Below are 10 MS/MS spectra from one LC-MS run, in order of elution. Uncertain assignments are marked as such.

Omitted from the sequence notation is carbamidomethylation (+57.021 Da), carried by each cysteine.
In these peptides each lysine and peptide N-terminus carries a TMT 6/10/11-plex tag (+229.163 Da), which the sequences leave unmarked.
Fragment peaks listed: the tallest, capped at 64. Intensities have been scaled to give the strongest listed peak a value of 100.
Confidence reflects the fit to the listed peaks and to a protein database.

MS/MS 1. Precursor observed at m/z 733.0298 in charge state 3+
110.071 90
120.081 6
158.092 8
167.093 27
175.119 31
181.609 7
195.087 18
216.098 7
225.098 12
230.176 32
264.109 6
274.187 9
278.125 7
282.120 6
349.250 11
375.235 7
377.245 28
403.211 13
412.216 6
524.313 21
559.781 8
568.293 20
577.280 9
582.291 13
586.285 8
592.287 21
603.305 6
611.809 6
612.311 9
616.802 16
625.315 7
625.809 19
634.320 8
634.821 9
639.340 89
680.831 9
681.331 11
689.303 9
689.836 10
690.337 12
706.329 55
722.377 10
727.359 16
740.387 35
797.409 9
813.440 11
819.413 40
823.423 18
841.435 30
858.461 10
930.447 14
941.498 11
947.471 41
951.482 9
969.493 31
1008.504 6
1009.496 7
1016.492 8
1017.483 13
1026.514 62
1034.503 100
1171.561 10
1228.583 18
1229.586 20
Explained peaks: y1 +R at 175.12, y2 +V at 274.19, y3 +T at 375.24, y5 +GC at 592.29, y6 +N at 706.33, y7 +I at 819.41, y8 +Q at 947.47, y9 +S at 1034.50, y10 +H at 1171.56, y10^2+ at 586.29, y11 +G at 1228.58, b2 +FF at 524.31, b3 +D at 639.34, b4 +T at 740.39, b5 +T at 841.44, b6 +Q at 969.49, b7 +G at 1026.51, b8^2+ +H at 582.29, b9^2+ +S at 625.81, b10^2+ +Q at 689.84, y1-17 at 158.09, y6-17 at 689.30, y8-17 at 930.45, y9-18 at 1016.49, y9-17 at 1017.48, y10-18^2+ at 577.28, b4-18 at 722.38, b5-18 at 823.42, b6-18 at 951.48, b7-18 at 1008.50, b9-18^2+ at 616.80, b10-18^2+ at 680.83, a5 at 813.44, a6 at 941.50, precursor-17^3+ at 727.36, int GH-28 at 167.09, int GH at 195.09, int SQ at 216.10, int HS at 225.10, int GHS-18 at 264.11, int GHS at 282.12, Imm-H at 110.07, Imm-F at 120.08, b10-18^2+ isotope at 681.33, b10^2+ isotope at 690.34, y11 isotope at 1229.59
Leading candidate: FFDTTQGHSQINGCTVR - very strong, 99%
Intensity explained: 83% | Cleavages seen: 14 of 16 | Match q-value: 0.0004 | Neutral mass: 2196.068 Da

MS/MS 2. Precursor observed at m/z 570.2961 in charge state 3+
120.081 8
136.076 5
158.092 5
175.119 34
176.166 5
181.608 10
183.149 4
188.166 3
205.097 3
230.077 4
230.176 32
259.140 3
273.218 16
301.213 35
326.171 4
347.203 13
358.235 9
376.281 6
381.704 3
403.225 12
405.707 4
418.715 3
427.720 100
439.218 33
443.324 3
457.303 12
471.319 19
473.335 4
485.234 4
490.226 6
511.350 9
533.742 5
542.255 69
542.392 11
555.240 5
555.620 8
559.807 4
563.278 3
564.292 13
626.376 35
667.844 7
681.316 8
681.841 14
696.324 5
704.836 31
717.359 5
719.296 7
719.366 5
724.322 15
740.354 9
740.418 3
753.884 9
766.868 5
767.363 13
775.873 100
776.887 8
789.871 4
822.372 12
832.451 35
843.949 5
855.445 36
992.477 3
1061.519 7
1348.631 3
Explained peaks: y1 +R at 175.12, y3 +AT at 347.20, y5 +SE at 563.28, y7 +GV at 719.37, y8 +I at 832.45, y9^2+ +D[Cation:Na] at 485.23, y10^2+ +N at 542.26, y13^2+ +PLD at 704.84, b4 at 626.38, b5 +N at 740.42, y1-17 at 158.09, y2-17 at 259.14, y10-17^2+ at 533.74, y13-17^2+ at 696.32, precursor-18^3+ at 564.29, int PLD at 326.17
Leading candidate: APLDNDIGVSEATR plus a sodium ion in place of a proton (+21.982 Da), site not determined - strong, 90%
Neutral mass: 1707.866 Da

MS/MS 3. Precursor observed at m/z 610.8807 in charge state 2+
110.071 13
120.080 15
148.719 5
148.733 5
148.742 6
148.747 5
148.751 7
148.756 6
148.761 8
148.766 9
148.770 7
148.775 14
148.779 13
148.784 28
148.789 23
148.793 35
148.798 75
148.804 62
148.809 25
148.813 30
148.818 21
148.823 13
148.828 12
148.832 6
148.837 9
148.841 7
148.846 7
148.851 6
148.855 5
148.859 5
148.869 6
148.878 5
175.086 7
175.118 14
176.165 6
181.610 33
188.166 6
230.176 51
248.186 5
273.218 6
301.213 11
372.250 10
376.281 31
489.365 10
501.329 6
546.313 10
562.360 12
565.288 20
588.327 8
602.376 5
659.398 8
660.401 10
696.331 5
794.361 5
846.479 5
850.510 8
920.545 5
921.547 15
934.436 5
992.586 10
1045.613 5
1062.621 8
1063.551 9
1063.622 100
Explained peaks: y1 +K at 376.28, y2 +W at 562.36, y6 at 920.55, b1 +A at 301.21, b2 +A at 372.25, b4 +SS at 546.31, b5 +L at 659.40, a1 at 273.22, precursor-17^2+ at 602.38
Leading candidate: AASSLWK - moderate, 70%
Neutral mass: 1219.747 Da

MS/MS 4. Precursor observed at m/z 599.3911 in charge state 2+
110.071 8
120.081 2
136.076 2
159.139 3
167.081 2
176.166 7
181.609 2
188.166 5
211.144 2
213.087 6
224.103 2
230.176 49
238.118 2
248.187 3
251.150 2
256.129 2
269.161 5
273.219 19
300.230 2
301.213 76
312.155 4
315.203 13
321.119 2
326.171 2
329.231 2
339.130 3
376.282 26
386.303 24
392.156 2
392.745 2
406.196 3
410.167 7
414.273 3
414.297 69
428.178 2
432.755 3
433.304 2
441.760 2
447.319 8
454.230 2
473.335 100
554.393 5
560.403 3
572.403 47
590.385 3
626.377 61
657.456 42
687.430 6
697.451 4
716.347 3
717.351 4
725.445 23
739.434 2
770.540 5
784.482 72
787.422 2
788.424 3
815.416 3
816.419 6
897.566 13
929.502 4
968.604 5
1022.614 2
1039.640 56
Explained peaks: y1 +K at 376.28, y2 +P at 473.34, y3 +V at 572.40, y4 +D at 687.43, y5 +P at 784.48, y5^2+ at 392.75, y6 +L at 897.57, b1 +A at 301.21, b2 +L at 414.30, b4 +PD at 626.38, b5 +V at 725.45, y3-18 at 554.39, a1 at 273.22, a2 at 386.30, a5 at 697.45, precursor-18^2+ at 590.39, int PD at 213.09
Leading candidate: ALPDVPK - very strong, 99%
Intensity explained: 65% | Cleavages seen: 6 of 6 | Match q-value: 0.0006 | Neutral mass: 1196.768 Da

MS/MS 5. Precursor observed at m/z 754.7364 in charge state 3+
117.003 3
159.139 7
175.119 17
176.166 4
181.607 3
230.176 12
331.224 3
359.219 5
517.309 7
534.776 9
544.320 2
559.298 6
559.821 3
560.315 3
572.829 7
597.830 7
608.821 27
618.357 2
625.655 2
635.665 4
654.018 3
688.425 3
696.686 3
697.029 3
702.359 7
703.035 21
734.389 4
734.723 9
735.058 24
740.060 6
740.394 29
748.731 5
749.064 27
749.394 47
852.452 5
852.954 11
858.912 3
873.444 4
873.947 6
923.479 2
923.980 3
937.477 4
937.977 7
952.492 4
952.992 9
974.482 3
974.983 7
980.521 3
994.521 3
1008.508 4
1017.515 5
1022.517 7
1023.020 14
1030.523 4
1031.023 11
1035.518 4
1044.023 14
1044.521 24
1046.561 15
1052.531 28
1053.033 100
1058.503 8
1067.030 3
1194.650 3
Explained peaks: y1 +R at 175.12, y4 +QIT at 517.31, y8 at 1046.56, y11^2+ +YKD[Cation:Na] at 852.45, y13^2+ +AE at 952.49, b1 +E at 359.22, b3 +AE at 559.30, b6^2+ +YKD[Cation:Na] at 608.82, b10^2+ at 873.44, b11^2+ +Q at 937.48, b13^2+ +IT at 1044.52, b13-18^2+ at 1035.52, a1 at 331.22, precursor-18^3+ at 748.73, precursor-17^3+ at 749.06, precursor-17^3+ isotope at 749.39, b10^2+ isotope at 873.95, b11^2+ isotope at 937.98, y13^2+ isotope at 952.99
Leading candidate: EAEYKDWTIEQITR + a sodium ion in place of a proton (+21.982 Da) (site open) - very weak, 35%
Neutral mass: 2261.187 Da

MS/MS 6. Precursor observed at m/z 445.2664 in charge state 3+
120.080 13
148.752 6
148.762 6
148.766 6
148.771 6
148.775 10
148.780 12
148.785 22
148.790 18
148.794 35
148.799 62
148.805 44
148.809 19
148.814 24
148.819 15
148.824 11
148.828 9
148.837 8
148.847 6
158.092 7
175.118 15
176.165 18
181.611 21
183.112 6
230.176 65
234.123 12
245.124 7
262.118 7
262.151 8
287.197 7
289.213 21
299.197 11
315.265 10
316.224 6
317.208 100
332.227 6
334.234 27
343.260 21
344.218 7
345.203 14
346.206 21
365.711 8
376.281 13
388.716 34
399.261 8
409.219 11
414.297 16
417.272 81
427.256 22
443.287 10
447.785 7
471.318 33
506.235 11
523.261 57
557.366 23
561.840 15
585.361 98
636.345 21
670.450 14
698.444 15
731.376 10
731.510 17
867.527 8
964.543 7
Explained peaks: y1 +R at 175.12, y2 +S at 262.15, y3 +F at 409.22, y4 +N at 523.26, y5 +I at 636.35, b1 +I at 343.26, b2 +A at 414.30, b3 +G at 471.32, b4 +N at 585.36, b5 +I at 698.44, y1-17 at 158.09, y2-17 at 245.12, y4-17 at 506.24, a1 at 315.27, a4 at 557.37, a5 at 670.45, Imm-F at 120.08
Leading candidate: IAGNIINFSR - very strong, 99%
Intensity explained: 29% | Cleavages seen: 9 of 9 | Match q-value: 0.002 | Neutral mass: 1332.777 Da

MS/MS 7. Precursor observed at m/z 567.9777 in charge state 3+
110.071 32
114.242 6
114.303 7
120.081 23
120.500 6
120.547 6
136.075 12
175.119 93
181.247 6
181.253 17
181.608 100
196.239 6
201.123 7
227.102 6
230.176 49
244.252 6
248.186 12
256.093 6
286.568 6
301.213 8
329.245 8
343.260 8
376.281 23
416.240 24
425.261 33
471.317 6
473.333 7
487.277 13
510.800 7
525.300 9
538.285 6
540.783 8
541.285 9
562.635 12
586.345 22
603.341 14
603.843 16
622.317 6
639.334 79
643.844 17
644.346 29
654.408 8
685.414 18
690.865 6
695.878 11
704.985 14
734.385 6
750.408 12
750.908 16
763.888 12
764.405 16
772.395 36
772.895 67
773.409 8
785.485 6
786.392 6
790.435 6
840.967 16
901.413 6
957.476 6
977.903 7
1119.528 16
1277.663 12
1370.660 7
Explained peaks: y1 +R at 175.12, y3 +LH at 425.26, y11^2+ at 643.84, b1 +A at 301.21, b2 +D at 416.24, b3 +A at 487.28, b4 +V at 586.35, b5 +V at 685.41, b10 at 1277.66, b12^2+ +LH at 764.41, y7-17 at 901.41, Imm-H at 110.07
Leading candidate: ADAVVVLENDLHR, carrying a sodium ion in place of a proton (+21.982 Da) at an undetermined site - strong, 90%
Neutral mass: 1700.911 Da

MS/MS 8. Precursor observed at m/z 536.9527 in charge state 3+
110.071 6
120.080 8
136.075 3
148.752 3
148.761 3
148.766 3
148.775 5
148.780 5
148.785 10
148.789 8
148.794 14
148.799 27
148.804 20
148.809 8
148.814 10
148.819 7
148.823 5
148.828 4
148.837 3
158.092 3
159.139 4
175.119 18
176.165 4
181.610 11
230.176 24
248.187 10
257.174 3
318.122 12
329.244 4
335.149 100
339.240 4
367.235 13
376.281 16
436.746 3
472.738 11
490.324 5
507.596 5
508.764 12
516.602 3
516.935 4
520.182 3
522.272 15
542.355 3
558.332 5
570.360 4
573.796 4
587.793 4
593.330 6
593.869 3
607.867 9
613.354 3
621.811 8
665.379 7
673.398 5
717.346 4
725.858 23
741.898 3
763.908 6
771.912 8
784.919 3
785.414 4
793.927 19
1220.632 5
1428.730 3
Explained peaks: y1 +R at 175.12, y5 at 665.38, y8^2+ +LTD[Cation:Na] at 508.76, y10^2+ +PE at 621.81, b1 +H at 367.24, b3 +PE at 593.33, b6^2+ +LTD[Cation:Na] at 472.74, b8^2+ +MV at 587.79, y1-17 at 158.09, a1 at 339.24, Imm-H at 110.07, Imm-F at 120.08
Leading candidate: HPELTDMVIFR, carrying a sodium ion in place of a proton (+21.982 Da) at an undetermined site - strong, 90%
Neutral mass: 1607.836 Da

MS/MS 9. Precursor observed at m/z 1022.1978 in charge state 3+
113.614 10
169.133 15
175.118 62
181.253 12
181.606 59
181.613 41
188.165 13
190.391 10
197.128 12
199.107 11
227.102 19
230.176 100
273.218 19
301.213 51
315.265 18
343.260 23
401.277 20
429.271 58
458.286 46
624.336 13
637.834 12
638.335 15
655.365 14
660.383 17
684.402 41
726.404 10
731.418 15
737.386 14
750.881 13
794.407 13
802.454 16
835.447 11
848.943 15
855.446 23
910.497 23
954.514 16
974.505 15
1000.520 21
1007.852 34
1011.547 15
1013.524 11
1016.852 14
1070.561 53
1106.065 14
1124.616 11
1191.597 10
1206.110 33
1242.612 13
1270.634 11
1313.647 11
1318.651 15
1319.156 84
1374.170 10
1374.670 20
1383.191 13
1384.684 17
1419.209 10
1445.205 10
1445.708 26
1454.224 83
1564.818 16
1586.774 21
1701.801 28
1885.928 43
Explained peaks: y1 +R at 175.12, y6 at 684.40, y8 +PE at 910.50, y9 +T at 1011.55, y14 at 1564.82, y24^2+ at 1318.65, b1 +A at 301.21, b2 +Q at 429.27, b4 +PE at 655.37, b5 +A at 726.40, b6 +E at 855.45, b7 +V at 954.51, b9 +VA at 1124.62, y25-17^2+ at 1374.17, b4-17 at 638.34, a2 at 401.28, y25-17^2+ isotope at 1374.67
Leading candidate: AQPEAEVVAQPEPVVEETPEPVAIER, carrying a sodium ion in place of a proton (+21.982 Da) at an undetermined site - weak, 40%
Neutral mass: 3063.572 Da

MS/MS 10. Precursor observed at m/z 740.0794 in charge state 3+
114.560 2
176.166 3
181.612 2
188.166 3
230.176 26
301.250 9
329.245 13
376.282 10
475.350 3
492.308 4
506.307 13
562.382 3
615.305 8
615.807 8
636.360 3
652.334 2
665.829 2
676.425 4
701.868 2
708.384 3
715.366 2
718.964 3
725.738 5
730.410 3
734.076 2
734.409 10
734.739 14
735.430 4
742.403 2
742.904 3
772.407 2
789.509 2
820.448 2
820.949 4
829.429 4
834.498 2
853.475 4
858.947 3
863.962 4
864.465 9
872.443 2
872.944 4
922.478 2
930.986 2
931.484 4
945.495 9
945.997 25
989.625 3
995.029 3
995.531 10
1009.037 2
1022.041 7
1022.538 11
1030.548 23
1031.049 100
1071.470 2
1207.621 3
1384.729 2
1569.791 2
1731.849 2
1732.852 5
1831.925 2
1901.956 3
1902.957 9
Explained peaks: y1 +K at 376.28, y2 +V at 475.35, y3 +S at 562.38, y4 +N at 676.43, y5 +L at 789.51, y7 +TV at 989.63, y11 at 1384.73, y12^2+ +V at 742.40, y14^2+ +GV at 820.45, y15^2+ +S at 863.96, y16^2+ +Y at 945.50, b1 +V at 329.25, b2 +Y at 492.31, b4 +SG at 636.36, b5 +V at 735.43, b6 +V at 834.50, a1 at 301.25, precursor-18^3+ at 734.08, precursor-17^3+ at 734.41, precursor-17^3+ isotope at 734.74, y12^2+ isotope at 742.90, y14^2+ isotope at 820.95
Leading candidate: VYSGVVNSGDTVLNSVK + a sodium ion in place of a proton (+21.982 Da) (site open) - strong, 90%
Neutral mass: 2217.216 Da

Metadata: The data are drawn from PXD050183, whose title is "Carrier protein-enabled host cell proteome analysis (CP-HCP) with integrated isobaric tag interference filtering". The sample comes from Escherichia coli. Sample conditions: strain: DH5-alpha; material: cell lysate digest; medium: LB broth. The digestion used trypsin. Run on Orbitrap Fusion, fragmented with HCD.